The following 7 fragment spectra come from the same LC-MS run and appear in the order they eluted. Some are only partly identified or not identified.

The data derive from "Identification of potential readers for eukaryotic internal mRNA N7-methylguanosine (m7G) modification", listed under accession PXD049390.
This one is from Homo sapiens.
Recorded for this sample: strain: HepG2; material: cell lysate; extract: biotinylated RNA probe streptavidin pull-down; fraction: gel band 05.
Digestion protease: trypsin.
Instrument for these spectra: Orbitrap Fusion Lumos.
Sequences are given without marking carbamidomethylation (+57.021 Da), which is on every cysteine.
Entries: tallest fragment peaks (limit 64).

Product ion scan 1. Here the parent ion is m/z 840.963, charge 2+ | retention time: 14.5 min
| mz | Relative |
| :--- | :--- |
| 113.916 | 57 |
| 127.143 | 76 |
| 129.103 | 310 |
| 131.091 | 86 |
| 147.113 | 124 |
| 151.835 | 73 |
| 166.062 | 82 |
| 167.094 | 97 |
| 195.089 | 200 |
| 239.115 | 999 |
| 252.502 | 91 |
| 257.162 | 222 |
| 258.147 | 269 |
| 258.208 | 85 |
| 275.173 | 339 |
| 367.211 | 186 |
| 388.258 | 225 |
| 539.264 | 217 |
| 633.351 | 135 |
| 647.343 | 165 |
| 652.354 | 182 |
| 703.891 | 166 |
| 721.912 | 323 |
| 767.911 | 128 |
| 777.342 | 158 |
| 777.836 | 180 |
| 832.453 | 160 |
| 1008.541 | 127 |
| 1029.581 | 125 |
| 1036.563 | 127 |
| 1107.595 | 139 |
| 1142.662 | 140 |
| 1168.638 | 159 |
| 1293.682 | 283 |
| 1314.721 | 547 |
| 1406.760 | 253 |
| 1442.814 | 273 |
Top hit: THKGDIKQQAWIQK, near certain, 99%
Chemical formula: C75H121N23O21; Calculated mass: 1679.9107 Da; Species: Homo sapiens; Observed mass: 1679.911 Da
Peak annotations: y1 +K (147.113), y2 +Q (275.173), y3 +I (388.258), y8 (1029.581), y9 +I (1142.662), y11 +GD (1314.721), y12 +K (1442.814), y12 2+ (721.912), b2 +TH (239.115), b3 +K (367.211), b5 +GD (539.264), b6 +I (652.354), b9 +KQQ (1036.563), b10 +A (1107.595), b11 +W (1293.682), b11 2+ (647.343), b12 +I (1406.760), b12 2+ (703.891), b13 2+ +Q (767.911), y1-H2O (129.103), y2-H2O (257.162), y2-NH3 (258.147), precursor-NH3 2+ (832.453)

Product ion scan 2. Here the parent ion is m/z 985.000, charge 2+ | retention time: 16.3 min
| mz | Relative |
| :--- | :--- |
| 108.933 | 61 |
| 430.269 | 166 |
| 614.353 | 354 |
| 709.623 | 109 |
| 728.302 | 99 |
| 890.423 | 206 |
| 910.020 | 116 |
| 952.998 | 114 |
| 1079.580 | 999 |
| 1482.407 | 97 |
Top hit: VADM(ox)KESLPPAAEPSPVSK, toss-up, 60%; alternatively other, toss-up, 40%
Observed mass: 1967.985 Da
Peak annotations: y4 (430.269), y6 +PS (614.353), y11 (1079.580), b8 (890.423), precursor-CH4SO 2+ (952.998)

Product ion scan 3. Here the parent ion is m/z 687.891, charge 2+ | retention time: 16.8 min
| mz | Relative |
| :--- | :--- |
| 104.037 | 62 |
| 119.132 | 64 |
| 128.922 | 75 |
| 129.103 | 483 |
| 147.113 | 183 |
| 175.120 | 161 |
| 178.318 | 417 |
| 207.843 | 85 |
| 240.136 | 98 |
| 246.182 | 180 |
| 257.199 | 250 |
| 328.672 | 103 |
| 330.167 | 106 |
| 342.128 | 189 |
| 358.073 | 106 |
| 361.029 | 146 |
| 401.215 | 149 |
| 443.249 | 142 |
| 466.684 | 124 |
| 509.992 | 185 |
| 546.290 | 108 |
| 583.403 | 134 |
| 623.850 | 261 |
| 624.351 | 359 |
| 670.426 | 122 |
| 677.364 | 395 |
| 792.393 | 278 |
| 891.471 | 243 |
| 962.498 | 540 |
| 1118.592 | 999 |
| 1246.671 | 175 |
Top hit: KKGVAVDYLPER, near certain, 99%
Chemical formula: C62H103N17O18; Calculated mass: 1373.7667 Da; Species: Homo sapiens; Observed mass: 1373.767 Da
Peak annotations: y1 +R (175.120), y3 +PE (401.215), y5 +YL (677.364), y6 +D (792.393), y7 +V (891.471), y8 +A (962.498), y10 +GV (1118.592), y11 +K (1246.671), y11 2+ (623.850), b2 +KK (257.199), b6 (583.403), y11 2+ isotope (624.351)

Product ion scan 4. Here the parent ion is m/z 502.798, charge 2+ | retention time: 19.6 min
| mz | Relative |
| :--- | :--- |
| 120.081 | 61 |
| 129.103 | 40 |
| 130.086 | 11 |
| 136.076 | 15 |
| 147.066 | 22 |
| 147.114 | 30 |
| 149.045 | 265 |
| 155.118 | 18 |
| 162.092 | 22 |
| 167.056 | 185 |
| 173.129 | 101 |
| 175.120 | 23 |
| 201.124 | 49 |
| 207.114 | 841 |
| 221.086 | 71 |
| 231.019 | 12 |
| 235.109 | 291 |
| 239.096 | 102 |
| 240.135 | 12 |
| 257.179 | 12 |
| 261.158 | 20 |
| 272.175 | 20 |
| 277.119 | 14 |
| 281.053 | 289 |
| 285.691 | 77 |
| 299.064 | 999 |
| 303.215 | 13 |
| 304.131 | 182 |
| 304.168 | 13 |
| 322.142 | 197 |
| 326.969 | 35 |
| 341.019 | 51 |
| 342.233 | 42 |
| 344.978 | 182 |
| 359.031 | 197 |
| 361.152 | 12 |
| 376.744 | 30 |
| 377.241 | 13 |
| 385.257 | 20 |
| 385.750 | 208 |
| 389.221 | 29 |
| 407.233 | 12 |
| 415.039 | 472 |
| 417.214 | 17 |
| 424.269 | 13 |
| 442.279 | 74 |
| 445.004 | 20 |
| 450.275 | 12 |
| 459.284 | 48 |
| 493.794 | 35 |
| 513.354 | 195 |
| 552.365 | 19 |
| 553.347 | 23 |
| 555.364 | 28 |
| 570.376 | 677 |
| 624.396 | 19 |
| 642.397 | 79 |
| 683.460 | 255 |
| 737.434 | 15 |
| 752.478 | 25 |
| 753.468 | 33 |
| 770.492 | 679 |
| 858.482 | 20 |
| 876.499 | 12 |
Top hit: SFSLGPLRK, near certain, 99%
Chemical formula: C46H77N13O12; Calculated mass: 1003.5815 Da; Species: Homo sapiens; Observed mass: 1003.581 Da
Peak annotations: y1 +K (147.114), y2 +R (303.215), y4 +PL (513.354), y4 2+ (257.179), y5 +G (570.376), y5 2+ (285.691), y6 +L (683.460), y6 2+ (342.233), y7 +S (770.492), y7 2+ (385.750), y8 2+ +F (459.284), b2 +SF (235.109), b3 +S (322.142), b8 (858.482), y1-H2O (129.103), y1-NH3 (130.086), y5-NH3 (553.347), y7-H2O (752.478), y7-NH3 (753.468), y7-H2O 2+ (376.744), y7-NH3 2+ (377.241), y8-H2O 2+ (450.275), b3-H2O (304.131), b4-H2O (417.214), a2 (207.114), precursor-H2O 2+ (493.794), internal SL-CO (173.129), internal SL (201.124), internal GPLR (424.269), Imm-F (120.081)

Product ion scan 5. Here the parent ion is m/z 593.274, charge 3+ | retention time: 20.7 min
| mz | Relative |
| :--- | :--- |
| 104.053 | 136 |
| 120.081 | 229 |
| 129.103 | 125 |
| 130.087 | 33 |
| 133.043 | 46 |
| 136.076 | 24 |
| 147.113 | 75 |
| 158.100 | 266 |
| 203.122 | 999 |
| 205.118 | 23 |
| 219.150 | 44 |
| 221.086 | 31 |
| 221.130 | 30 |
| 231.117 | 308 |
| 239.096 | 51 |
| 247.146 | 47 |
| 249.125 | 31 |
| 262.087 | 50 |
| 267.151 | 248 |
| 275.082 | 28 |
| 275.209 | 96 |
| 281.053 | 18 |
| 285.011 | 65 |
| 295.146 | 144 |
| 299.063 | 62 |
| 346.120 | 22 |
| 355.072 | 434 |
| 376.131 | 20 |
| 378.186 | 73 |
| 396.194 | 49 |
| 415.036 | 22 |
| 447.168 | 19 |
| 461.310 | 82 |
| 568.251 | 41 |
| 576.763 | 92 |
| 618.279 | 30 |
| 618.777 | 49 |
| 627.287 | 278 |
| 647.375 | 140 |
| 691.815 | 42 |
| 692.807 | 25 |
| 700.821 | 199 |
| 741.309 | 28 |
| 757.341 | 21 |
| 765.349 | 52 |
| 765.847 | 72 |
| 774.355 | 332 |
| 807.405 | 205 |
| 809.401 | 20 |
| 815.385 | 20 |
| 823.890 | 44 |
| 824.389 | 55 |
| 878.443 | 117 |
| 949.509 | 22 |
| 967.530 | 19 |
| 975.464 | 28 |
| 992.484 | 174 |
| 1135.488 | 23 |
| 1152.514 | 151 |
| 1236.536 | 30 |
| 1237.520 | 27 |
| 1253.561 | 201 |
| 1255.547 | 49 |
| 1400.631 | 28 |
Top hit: MVFFTCNACGESVKK, near certain, 99%
Chemical formula: C76H120N20O23S3; Calculated mass: 1776.7997 Da; Species: Homo sapiens; Observed mass: 1776.800 Da
Peak annotations: y1 +K (147.113), y2 +K (275.209), y4 +SV (461.310), y6 +GE (647.375), y7 +C (807.405), y8 +A (878.443), y9 +N (992.484), y10 +C (1152.514), y10 2+ (576.763), y11 +T (1253.561), y11 2+ (627.287), y12 +F (1400.631), y12 2+ (700.821), y13 2+ +F (774.355), y14 2+ +V (823.890), b2 +MV (231.117), b3 +F (378.186), y1-H2O (129.103), y1-NH3 (130.087), y9-NH3 (975.464), y10-NH3 (1135.488), y10-NH3 2+ (568.251), y11-NH3 (1236.536), y11-H2O 2+ (618.279), y11-NH3 2+ (618.777), y12-H2O 2+ (691.815), y13-H2O 2+ (765.349), y13-NH3 2+ (765.847), a2 (203.122), internal VF-CO (219.150), internal FT-CO (221.130), internal VF (247.146), internal FT (249.125), internal TC (262.087), internal FF-CO (267.151), internal CN (275.082), internal FF (295.146), internal CNA (346.120), internal TCN (376.131), internal FFT (396.194), internal TCNA (447.168), Imm-M (104.053), Imm-F (120.081), Imm-C(cam) (133.043), y14 2+ isotope (824.389)

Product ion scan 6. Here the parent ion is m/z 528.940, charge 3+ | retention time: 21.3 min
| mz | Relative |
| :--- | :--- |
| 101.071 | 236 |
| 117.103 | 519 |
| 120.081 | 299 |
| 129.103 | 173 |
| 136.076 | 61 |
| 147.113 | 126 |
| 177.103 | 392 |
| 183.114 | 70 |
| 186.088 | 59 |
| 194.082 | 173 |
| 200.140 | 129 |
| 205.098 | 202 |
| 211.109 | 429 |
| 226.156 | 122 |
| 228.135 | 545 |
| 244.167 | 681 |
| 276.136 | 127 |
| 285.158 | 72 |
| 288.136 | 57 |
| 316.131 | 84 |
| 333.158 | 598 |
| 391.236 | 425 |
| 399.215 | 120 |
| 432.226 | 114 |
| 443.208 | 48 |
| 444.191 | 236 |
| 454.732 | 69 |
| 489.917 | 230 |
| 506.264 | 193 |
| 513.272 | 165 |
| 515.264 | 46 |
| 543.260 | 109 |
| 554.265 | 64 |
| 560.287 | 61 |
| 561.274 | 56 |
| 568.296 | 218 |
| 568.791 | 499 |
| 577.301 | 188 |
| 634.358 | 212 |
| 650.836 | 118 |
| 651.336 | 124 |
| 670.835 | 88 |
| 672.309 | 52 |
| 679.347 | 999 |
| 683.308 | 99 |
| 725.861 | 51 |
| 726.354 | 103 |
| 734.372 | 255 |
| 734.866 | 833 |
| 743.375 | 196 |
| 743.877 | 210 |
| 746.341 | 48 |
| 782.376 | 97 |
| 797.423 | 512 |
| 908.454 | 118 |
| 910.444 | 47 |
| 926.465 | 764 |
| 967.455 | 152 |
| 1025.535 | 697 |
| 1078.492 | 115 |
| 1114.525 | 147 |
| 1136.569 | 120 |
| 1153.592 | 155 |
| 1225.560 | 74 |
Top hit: VQGFQVEYKDFPK, near certain, 99%
Chemical formula: C75H109N17O21; Calculated mass: 1583.7984 Da; Species: Homo sapiens; Observed mass: 1583.798 Da
Peak annotations: y1 +K (147.113), y2 +P (244.167), y3 +F (391.236), y4 +D (506.264), y5 +K (634.358), y6 +Y (797.423), y6 2+ (399.215), y7 +E (926.465), y8 +V (1025.535), y8 2+ (513.272), y9 +Q (1153.592), y9 2+ (577.301), y10 2+ +F (650.836), y11 2+ +G (679.347), y12 2+ +Q (743.375), b2 +VQ (228.135), b3 +G (285.158), b4 +F (432.226), b5 +Q (560.287), y1-H2O (129.103), y2-H2O (226.156), y7-H2O (908.454), y7-H2O 2+ (454.732), y9-NH3 (1136.569), y9-H2O 2+ (568.296), y9-NH3 2+ (568.791), y11-NH3 2+ (670.835), y12-H2O 2+ (734.372), y12-NH3 2+ (734.866), b2-NH3 (211.109), b5-NH3 (543.260), a2 (200.140), internal GF-CO (177.103), internal QG (186.088), internal GF (205.098), internal FQ (276.136), internal QGF (333.158), internal YKDF (554.265), Imm-Q (101.071), Imm-F (120.081), Imm-Y (136.076), y10 2+ isotope (651.336), y12 2+ isotope (743.877)

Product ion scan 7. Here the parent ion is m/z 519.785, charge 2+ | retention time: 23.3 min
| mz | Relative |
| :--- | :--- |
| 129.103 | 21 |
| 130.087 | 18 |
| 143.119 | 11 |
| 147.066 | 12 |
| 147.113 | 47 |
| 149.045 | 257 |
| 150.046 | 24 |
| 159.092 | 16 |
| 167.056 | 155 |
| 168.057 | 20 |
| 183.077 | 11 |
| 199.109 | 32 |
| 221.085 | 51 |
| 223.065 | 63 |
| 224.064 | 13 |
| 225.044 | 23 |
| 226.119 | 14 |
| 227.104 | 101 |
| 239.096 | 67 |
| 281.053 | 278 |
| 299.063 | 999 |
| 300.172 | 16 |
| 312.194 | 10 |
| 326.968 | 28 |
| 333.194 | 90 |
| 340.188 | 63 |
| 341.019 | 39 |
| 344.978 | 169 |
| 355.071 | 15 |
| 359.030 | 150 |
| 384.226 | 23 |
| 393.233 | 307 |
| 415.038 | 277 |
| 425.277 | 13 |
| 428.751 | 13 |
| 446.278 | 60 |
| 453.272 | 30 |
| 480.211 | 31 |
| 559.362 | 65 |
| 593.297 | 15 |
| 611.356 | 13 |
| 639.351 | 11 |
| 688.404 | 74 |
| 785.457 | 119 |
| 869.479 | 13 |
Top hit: (pyro)-QAAPEIIWK, near certain, 99%
Chemical formula: C50H75N11O13; Calculated mass: 1037.5546 Da; Species: Homo sapiens; Observed mass: 1037.555 Da
Peak annotations: y1 +K (147.113), y2 +W (333.194), y3 +I (446.278), y4 +I (559.362), y5 +E (688.404), y6 +P (785.457), y6 2+ (393.233), y7 2+ +A (428.751), b2 +(pyro)-QA (183.077), b5 +APE (480.211), b6 +I (593.297), y1-H2O (129.103), y1-NH3 (130.087), y6-H2O 2+ (384.226), a3 (226.119), internal PEI (340.188), internal PEII (453.272), internal PEIIW (639.351), Imm-W (159.092)